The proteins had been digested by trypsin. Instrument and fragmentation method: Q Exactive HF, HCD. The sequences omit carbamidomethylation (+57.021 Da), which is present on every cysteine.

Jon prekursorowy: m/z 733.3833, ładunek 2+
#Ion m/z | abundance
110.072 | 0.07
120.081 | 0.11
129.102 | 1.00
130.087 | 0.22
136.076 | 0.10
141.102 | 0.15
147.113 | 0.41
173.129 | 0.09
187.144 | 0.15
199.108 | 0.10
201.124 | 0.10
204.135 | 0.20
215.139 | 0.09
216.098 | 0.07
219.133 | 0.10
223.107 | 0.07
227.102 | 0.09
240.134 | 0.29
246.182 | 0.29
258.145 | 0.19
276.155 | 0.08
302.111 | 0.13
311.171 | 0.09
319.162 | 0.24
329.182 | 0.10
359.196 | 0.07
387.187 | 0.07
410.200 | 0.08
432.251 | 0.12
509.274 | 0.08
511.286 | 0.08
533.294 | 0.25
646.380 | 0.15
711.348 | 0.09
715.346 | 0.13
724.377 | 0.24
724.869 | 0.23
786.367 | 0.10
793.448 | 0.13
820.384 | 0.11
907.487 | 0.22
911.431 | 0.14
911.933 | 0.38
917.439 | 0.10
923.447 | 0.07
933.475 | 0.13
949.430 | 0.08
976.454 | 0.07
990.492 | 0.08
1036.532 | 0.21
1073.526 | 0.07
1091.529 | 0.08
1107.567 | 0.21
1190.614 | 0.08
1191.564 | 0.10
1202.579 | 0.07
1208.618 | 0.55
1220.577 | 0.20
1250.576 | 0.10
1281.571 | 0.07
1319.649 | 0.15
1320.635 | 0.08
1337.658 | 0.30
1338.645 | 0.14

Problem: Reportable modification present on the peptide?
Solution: No, nothing to report.

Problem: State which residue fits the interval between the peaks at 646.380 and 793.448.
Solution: Delta = 147.068; match: phenylalanine (F) (residue mass 147.068).

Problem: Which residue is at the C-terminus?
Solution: That is lysine (K).

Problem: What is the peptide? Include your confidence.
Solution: KETAENFLGTEVK
Est. probability: 0.99

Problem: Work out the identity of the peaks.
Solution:
  120.081 immonium F
  129.102 y1-18
  130.087 y1-17
  147.113 y1
  240.134 b2-18
  246.182 y2
  258.145 b2
  359.196 b3
  387.187 internal-GTEV
  533.294 y5
  646.380 y6
  724.377 p-18^2+
  724.869 p-17^2+
  793.448 y7
  820.384 b7
  907.487 y8
  933.475 b8
  990.492 b9
  1036.532 y9
  1073.526 b10-18
  1091.529 b10
  1107.567 y10
  1190.614 y11-18
  1202.579 b11-18
  1208.618 y11
  1220.577 b11
  1319.649 b12
  1320.635 y12-17
  1337.658 y12

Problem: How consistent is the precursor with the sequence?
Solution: The m/z calculates to 733.3803, so the error is +4.1 ppm.

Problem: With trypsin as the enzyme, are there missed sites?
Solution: The number of missed sites is 1: after K1.

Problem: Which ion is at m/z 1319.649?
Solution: m/z 1319.649 is assigned as b12, that is, the first 12 residues (KETAENFLGTEV), charge 1+.